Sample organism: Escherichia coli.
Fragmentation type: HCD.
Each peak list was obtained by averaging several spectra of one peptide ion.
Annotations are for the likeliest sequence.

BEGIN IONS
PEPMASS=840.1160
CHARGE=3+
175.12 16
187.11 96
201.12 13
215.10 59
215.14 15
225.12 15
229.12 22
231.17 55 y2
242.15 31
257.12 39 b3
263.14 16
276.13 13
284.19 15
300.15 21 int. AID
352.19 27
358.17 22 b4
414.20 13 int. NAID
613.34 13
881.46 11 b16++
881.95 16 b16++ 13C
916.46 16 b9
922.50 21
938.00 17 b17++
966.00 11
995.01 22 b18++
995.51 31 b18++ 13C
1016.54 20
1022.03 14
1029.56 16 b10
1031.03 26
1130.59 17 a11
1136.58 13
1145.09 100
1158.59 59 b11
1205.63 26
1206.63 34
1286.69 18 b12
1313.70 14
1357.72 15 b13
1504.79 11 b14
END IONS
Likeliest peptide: AGQTSMIARLEKAFQELNAIDVL [99%]
Modifications: none
Calculated monoisotopic mass: 2517.3261 Da
Share of listed intensity explained: 39%
From protein: Fructose-bisphosphate aldolase class 2 (fbaA, P0AB71)
Position in protein: 337-359
Residues the ladder does not order: A1-Q3, S5-R9, Q15-E16, A19-D21, V22-L23